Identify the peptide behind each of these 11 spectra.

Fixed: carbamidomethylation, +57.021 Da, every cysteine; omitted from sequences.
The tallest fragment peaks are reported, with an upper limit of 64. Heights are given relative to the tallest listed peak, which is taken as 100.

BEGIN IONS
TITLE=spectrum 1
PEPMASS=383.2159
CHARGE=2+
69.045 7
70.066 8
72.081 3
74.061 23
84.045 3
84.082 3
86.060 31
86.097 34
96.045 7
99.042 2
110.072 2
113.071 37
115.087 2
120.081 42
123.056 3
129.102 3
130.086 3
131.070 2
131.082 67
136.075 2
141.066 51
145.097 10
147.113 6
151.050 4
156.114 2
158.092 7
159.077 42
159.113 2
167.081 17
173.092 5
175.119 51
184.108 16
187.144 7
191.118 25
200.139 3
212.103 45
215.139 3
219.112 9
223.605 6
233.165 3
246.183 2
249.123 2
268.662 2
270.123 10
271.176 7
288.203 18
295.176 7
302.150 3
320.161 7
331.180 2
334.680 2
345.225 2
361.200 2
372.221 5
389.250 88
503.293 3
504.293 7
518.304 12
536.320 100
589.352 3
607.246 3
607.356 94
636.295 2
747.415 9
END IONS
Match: GTAFTIR, very strong
Share of listed intensity explained: 77%; Protein: Thioredoxin domain-containing protein (BJF96_g930, A0A2J8EDF3); Taxon: Verticillium dahliae; Order taken from the database: G1-T2
What each peak is: imm. T at 74.061, imm. L/I at 86.097, imm. F at 120.081, a2 at 131.082, b2-18 at 141.066, internal-TA-28 at 145.097, y1-17 at 158.092, b2 at 159.077, internal-TA at 173.092, y1 at 175.119, internal-TI-28 at 187.144, internal-AF-28 at 191.118, b3-18 at 212.103, internal-TI at 215.139, internal-AF at 219.112, internal-FT at 249.123, y4^2+ at 268.662, y2-17 at 271.176, y2 at 288.203, y5-18^2+ at 295.176, internal-TAF-18 at 302.150, internal-TAF at 320.161, y3-17 at 372.221, y3 at 389.250, y4-18 at 518.304, y4 at 536.320, y5 at 607.356

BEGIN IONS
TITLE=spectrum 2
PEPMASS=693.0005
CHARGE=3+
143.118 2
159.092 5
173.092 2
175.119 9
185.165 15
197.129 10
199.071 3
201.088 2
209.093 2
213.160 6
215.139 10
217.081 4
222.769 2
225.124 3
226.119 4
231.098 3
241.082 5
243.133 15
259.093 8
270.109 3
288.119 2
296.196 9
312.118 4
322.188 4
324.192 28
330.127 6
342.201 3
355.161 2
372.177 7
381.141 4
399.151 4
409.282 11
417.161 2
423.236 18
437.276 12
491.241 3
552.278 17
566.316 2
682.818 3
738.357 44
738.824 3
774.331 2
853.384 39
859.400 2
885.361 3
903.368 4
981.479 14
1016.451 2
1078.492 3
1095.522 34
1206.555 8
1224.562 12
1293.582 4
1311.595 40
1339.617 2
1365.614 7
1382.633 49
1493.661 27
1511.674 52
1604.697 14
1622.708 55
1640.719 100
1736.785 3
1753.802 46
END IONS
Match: (-17.03)-QIVIEEASENKDWETFR, very strong
Share of listed intensity explained: 94%; Order taken from the database: Q1-I2
What each peak is: imm. W at 159.092, internal-EA-28 at 173.092, y1 at 175.119, internal-IV-28 at 185.165, a2 at 197.129, internal-SE-18 at 199.071, internal-EA at 201.088, internal-IV at 213.160, internal-IE-28 at 215.139, internal-SE at 217.081, b2 at 225.124, internal-ET at 231.098, internal-EE-18 at 241.082, internal-IE at 243.133, internal-EE at 259.093, internal-EAS-18 at 270.109, internal-EAS at 288.119, a3 at 296.196, internal-EEA-18 at 312.118, y2 at 322.188, b3 at 324.192, internal-EEA at 330.127, internal-VIE at 342.201, internal-IEE at 372.177, a4 at 409.282, internal-EEAS at 417.161, y3 at 423.236, b4 at 437.276, y7^2+ at 491.241, y4 at 552.278, b5 at 566.316, y11-18^2+ at 682.818, y5 at 738.357, y6 at 853.384, y7 at 981.479, y8 at 1095.522, y9-18 at 1206.555, y9 at 1224.562, y10-18 at 1293.582, y10 at 1311.595, y11-17 at 1365.614, y11 at 1382.633, y12-18 at 1493.661, y12 at 1511.674, y13-18 at 1622.708, y13 at 1640.719, y14-17 at 1736.785, y14 at 1753.802

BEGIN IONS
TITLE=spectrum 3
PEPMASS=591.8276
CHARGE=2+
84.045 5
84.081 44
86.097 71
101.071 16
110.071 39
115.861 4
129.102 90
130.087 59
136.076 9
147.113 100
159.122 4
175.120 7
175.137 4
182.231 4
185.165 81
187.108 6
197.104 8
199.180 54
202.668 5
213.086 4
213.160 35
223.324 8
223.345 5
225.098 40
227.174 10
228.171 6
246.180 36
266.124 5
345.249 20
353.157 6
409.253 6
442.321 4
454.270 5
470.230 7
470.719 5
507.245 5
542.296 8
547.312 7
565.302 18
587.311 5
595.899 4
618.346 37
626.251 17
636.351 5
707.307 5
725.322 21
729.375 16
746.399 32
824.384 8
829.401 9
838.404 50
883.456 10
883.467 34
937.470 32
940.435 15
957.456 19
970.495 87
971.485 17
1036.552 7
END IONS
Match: VLSHQASDVVK, very strong
Share of listed intensity explained: 78%; Order taken from the database: S7-D8
What each peak is: imm. Q-17 at 84.045, imm. K-17 at 84.081, imm. L/I at 86.097, imm. Q at 101.071, imm. H at 110.071, y1-18 at 129.102, y1-17 at 130.087, y1 at 147.113, a2 at 185.165, internal-SH-28 at 197.104, b2 at 213.160, internal-SH at 225.098, y2-18 at 228.171, y2 at 246.180, internal-HQ at 266.124, y3 at 345.249, internal-SHQ at 353.157, y10^2+ at 542.296, y5 at 547.312, b5 at 565.302, y6 at 618.346, b6 at 636.351, y7-17 at 729.375, y7 at 746.399, b8 at 838.404, y8 at 883.467, b9 at 937.470, y9 at 970.495, b10 at 1036.552

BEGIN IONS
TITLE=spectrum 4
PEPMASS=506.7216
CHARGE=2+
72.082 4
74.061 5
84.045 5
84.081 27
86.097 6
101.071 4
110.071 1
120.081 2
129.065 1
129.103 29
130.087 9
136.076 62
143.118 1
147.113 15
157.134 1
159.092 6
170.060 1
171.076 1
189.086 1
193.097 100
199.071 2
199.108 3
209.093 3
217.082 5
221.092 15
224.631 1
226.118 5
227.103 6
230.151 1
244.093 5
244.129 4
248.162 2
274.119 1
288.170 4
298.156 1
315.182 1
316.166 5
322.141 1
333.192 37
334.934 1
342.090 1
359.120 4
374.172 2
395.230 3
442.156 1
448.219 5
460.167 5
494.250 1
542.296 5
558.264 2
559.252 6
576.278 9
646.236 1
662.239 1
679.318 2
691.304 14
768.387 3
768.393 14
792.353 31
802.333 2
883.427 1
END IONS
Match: GYTDQDWK, very strong
Share of listed intensity explained: 82%; Protein: Transketolase (BJF96_g2608, A0A2J8FS45); Taxon: Verticillium dahliae; Order taken from the database: G1-Y2
What each peak is: imm. T at 74.061, imm. Q-17 at 84.045, imm. K-17 at 84.081, imm. Q at 101.071, y1-18 at 129.103, y1-17 at 130.087, imm. Y at 136.076, y1 at 147.113, imm. W at 159.092, internal-TD-28 at 189.086, a2 at 193.097, internal-TD-18 at 199.071, internal-TD at 217.082, b2 at 221.092, internal-DQ at 244.093, y2-18 at 315.182, y2-17 at 316.166, b3 at 322.141, y2 at 333.192, internal-DQD at 359.120, y3 at 448.219, internal-TDQD at 460.167, y4-18 at 558.264, y4-17 at 559.252, y4 at 576.278, b6-18 at 662.239, y5 at 691.304, y6 at 792.353

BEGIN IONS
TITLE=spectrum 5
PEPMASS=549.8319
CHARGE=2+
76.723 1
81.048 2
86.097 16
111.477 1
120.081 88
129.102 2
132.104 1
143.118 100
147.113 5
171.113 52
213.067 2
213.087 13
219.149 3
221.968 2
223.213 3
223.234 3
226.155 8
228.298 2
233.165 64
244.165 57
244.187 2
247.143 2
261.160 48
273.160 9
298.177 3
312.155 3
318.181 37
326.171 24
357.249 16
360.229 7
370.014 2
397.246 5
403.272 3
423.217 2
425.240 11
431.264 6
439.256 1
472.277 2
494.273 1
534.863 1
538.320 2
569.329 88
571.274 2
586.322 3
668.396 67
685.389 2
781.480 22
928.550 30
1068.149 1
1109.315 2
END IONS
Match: AVFIVPDLPK, very strong
Share of listed intensity explained: 93%; Protein: Acetyl-coenzyme A synthetase (BJF96_g449, A0A444S1H1); Taxon: Verticillium dahliae; Order taken from the database: A1-V2
What each peak is: imm. L/I at 86.097, imm. F at 120.081, y1-18 at 129.102, a2 at 143.118, y1 at 147.113, b2 at 171.113, internal-PD at 213.087, internal-VF-28 at 219.149, y2-18 at 226.155, internal-FI-28 at 233.165, y2 at 244.165, internal-VF at 247.143, internal-FI at 261.160, internal-VPD at 312.155, b3 at 318.181, internal-PDL at 326.171, y3 at 357.249, internal-VFI at 360.229, a4 at 403.272, internal-IVPD at 425.240, b4 at 431.264, y4 at 472.277, y5 at 569.329, y6 at 668.396, y7 at 781.480, y8 at 928.550

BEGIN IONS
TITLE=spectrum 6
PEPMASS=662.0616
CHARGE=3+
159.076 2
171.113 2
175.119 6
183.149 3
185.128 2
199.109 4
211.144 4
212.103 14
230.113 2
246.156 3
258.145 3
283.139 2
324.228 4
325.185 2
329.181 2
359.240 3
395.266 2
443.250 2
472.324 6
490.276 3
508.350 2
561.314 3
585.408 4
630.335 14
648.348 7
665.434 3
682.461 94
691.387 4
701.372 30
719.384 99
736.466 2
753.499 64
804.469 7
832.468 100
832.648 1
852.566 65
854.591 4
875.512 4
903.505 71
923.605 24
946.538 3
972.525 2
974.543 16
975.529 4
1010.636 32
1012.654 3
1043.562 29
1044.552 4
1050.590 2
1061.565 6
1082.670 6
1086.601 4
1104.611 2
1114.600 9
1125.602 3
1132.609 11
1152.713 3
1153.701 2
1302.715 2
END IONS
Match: RYAVASALAASAVAPLLLAR, very strong
Share of listed intensity explained: 95%; Order taken from the database: R1-V4
What each peak is: internal-AS at 159.076, internal-AV at 171.113, y1 at 175.119, internal-PL-28 at 183.149, internal-AL at 185.128, internal-PL at 211.144, internal-ASA-18 at 212.103, internal-ASA at 230.113, y2 at 246.156, internal-VAS at 258.145, internal-PLL at 324.228, internal-AVAS at 329.181, y3 at 359.240, internal-APLL at 395.266, b9-18^2+ at 443.250, y4 at 472.324, b4 at 490.276, internal-PLLLA at 508.350, b5 at 561.314, y5 at 585.408, b6-18 at 630.335, b6 at 648.348, y6-17 at 665.434, y6 at 682.461, b15-18^2+ at 691.387, b7-18 at 701.372, b7 at 719.384, y7-17 at 736.466, y7 at 753.499, b17-18^2+ at 804.469, b8 at 832.468, y8 at 852.566, a9 at 875.512, b9 at 903.505, y9 at 923.605, b10 at 974.543, y10 at 1010.636, b11-18 at 1043.562, b11-17 at 1044.552, b11 at 1061.565, a12 at 1104.611, b12-18 at 1114.600, b12 at 1132.609, y12 at 1152.713, b14 at 1302.715

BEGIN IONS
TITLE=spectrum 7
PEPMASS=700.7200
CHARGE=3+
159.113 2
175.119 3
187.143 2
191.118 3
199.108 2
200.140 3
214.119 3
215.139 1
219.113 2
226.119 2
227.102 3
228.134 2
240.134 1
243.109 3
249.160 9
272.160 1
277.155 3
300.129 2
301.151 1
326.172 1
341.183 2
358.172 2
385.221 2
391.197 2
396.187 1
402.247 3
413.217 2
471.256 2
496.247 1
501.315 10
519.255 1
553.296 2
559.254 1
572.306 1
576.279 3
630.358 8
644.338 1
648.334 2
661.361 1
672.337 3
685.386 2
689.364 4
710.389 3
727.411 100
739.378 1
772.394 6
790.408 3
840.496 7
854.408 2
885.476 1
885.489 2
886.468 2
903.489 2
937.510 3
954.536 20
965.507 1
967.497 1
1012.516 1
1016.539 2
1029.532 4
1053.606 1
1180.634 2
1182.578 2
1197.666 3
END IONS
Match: YINQGITLGSVNLPEVNLR, very strong
Share of listed intensity explained: 87%; Protein: 2-oxoglutarate reductase (BJF96_g5875, A0A2J8F126); Taxon: Verticillium dahliae; Order taken from the database: Y1-I2, G9-S10, N17-L18
What each peak is: y1 at 175.119, internal-IT-28 at 187.143, internal-PE-28 at 199.108, internal-IN-28 at 200.140, internal-VN at 214.119, internal-IT at 215.139, internal-PE at 227.102, internal-IN at 228.134, internal-NQ at 243.109, a2 at 249.160, internal-GIT at 272.160, b2 at 277.155, internal-NQG at 300.129, internal-SVN at 301.151, internal-PEV at 326.172, internal-GSVN at 358.172, y3-17 at 385.221, b3 at 391.197, y3 at 402.247, internal-INQG at 413.217, y4 at 501.315, b4 at 519.255, internal-PEVNL at 553.296, b5-17 at 559.254, b5 at 576.279, y5 at 630.358, b6-17 at 672.337, b6 at 689.364, y6-17 at 710.389, y6 at 727.411, b7-18 at 772.394, b7 at 790.408, y7 at 840.496, b8-18 at 885.489, b8-17 at 886.468, b8 at 903.489, y8-17 at 937.510, y8 at 954.536, b10-18 at 1029.532, y9 at 1053.606, y11-17 at 1180.634, y11 at 1197.666

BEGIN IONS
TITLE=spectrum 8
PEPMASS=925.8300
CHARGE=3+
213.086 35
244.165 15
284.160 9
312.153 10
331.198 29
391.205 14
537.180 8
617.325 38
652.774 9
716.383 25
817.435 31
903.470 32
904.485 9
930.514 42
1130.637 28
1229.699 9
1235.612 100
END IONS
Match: RAYPQTSVFGQPDVVSLLTVGSAASPK, strong
Share of listed intensity explained: 92%; Order taken from the database: R1-Y3, P4-V8, F9-Q11, P12-V14, S16-L17, G21-A24, P26-K27
What each peak is: internal-PD at 213.086, y2 at 244.165, internal-PDV at 312.153, y3 at 331.198, b3 at 391.205, y7 at 617.325, y8 at 716.383, y9 at 817.435, b8 at 903.470, y10 at 930.514, y12 at 1130.637, y13 at 1229.699, b11 at 1235.612

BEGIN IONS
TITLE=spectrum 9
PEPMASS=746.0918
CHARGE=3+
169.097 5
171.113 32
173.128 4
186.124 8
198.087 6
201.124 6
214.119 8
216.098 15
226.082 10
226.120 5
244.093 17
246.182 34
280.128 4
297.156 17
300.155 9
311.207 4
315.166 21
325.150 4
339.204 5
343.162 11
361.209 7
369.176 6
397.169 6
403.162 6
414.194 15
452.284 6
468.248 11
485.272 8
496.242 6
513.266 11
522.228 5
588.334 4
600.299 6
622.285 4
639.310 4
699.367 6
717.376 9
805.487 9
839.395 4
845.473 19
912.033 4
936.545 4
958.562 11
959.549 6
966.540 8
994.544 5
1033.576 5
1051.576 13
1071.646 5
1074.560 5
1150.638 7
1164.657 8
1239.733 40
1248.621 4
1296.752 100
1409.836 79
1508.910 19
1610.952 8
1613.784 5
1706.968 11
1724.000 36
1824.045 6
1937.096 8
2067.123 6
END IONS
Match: AVENVNTVIGPALIKENIDVK, very strong
Share of listed intensity explained: 81%; Protein: Enolase (BJF96_g7533, A0A2J8FR21); Taxon: Verticillium dahliae; Order taken from the database: A1-V2, P11-A12, N17-I18, V20-K21
What each peak is: internal-PA at 169.097, b2 at 171.113, internal-TV-28 at 173.128, internal-NV-28 at 186.124, internal-NT-18 at 198.087, internal-TV at 201.124, internal-NV at 214.119, internal-NT at 216.098, internal-EN-18 at 226.082, internal-GPA at 226.120, internal-EN at 244.093, y2 at 246.182, internal-VNT-18 at 297.156, b3 at 300.155, internal-VNT at 315.166, internal-VEN-18 at 325.150, internal-IGPA at 339.204, internal-VEN at 343.162, y3 at 361.209, b4-17 at 397.169, b4 at 414.194, a5 at 485.272, b5-17 at 496.242, b5 at 513.266, y5 at 588.334, y6-18 at 699.367, y6 at 717.376, y15^2+ at 805.487, y7 at 845.473, y17^2+ at 912.033, y8 at 958.562, y19^2+ at 1033.576, y9 at 1071.646, y11 at 1239.733, y12 at 1296.752, y13 at 1409.836, y14 at 1508.910, y16-17 at 1706.968, y16 at 1724.000, y18 at 1937.096

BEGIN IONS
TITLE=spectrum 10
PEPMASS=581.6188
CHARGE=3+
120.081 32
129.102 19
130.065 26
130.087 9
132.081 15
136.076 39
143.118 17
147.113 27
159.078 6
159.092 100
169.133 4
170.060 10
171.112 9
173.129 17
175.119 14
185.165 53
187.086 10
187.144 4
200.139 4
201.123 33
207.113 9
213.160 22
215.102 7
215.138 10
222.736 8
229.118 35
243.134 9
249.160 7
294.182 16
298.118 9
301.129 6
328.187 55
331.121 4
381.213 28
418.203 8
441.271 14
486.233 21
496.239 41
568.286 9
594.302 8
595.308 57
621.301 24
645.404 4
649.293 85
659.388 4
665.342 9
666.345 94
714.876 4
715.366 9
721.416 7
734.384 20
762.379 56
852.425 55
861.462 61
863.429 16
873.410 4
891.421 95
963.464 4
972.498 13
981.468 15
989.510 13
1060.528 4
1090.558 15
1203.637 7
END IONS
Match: EREAYLEWAVDSFK, very strong
Share of listed intensity explained: 63%; Protein: 5-methyltetrahydropteroyltriglutamate--homocysteine S-methyltransferase (BJF96_g7492, A0A2J8FR33); Taxon: Verticillium dahliae; Order taken from the database: E1-A4
What each peak is: imm. F at 120.081, y1-18 at 129.102, y1-17 at 130.087, imm. Y at 136.076, internal-AV-28 at 143.118, y1 at 147.113, imm. W at 159.092, internal-AV at 171.112, internal-VD at 215.102, internal-LE-28 at 215.138, internal-LE at 243.134, y2 at 294.182, y3 at 381.213, y7-17^2+ at 418.203, b4 at 486.233, y4 at 496.239, y5 at 595.308, a5 at 621.301, b5 at 649.293, y6 at 666.345, a6 at 734.384, b6 at 762.379, y7 at 852.425, a7 at 863.429, b7-18 at 873.410, b7 at 891.421, y8-18 at 963.464, y8 at 981.468

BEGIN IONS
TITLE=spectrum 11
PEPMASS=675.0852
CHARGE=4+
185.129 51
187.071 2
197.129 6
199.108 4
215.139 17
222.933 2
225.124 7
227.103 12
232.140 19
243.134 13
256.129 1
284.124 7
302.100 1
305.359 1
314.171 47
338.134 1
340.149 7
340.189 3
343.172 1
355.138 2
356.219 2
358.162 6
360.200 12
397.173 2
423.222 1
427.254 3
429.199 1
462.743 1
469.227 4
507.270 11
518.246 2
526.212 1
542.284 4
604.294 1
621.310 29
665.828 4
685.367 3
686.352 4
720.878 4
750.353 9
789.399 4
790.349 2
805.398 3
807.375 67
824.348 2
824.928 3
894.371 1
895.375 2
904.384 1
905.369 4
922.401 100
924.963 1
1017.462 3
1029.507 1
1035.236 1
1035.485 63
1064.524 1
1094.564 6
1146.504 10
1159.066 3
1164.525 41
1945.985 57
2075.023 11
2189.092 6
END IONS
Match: GPEPEIEPAEAHAPRPIPTQEFER, strong
Share of listed intensity explained: 15%; Order taken from the database: G1-E3, A9-E10, P14-R24
What each peak is: a3 at 256.129, b3 at 284.124, y11^2+ at 685.367, y12^2+ at 720.878, y13^2+ at 789.399, y21^3+ at 805.398, y14^2+ at 824.928, y16^2+ at 924.963, y18-17^2+ at 1029.507, y19^2+ at 1094.564, y20^2+ at 1159.066, y17 at 1945.985, y18 at 2075.023

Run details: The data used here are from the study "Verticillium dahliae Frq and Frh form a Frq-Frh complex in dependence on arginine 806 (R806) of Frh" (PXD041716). The sample was obtained from Verticillium dahliae JR2. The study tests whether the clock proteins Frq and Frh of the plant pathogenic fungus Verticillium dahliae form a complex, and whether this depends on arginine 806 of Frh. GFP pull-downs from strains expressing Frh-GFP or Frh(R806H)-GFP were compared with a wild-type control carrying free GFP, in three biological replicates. enzyme=trypsin. Spectra from Q Exactive HF. Fragment m/z values are singly charged equivalents where a charge could be assigned, and as recorded otherwise.